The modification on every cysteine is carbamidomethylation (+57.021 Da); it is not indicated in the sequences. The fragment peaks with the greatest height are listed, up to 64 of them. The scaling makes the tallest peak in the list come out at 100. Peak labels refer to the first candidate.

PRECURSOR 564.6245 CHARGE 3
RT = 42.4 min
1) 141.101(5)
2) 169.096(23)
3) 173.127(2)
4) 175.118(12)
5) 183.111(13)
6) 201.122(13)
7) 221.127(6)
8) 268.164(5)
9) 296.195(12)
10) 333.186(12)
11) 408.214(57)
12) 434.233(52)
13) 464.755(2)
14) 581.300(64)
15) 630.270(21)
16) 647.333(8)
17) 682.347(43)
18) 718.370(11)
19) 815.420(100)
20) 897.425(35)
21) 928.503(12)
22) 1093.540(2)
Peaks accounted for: 175.118 = y1; 333.186 = y3; 434.233 = y4; 581.300 = y5; 682.347 = y6; 169.096 = b2; 268.164 = b3; 897.425 = b10; 1093.540 = b12-18; 141.101 = a2
Sequences that fit: {"APVPTGSATDLTFTASR": 0.99}
Modified residues: none | Elemental formula: C73H118N20O26 | Mass error: -0.6 ppm | Intensity explained: 50% | Bond coverage: 8 of 16 | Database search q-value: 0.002 | Precursor neutral mass: 1690.852 Da | Residues the ladder does not order: A1-P2, P4-D10, A15-S16

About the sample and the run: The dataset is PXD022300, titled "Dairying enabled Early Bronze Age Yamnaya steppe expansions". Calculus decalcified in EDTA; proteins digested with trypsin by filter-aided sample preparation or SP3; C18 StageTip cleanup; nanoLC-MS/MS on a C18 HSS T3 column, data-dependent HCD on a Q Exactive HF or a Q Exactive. Experimental condition: organism: Homo sapiens; material: dental calculus (ancient). The enzyme used for digestion was trypsin. Measured on Q Exactive HF.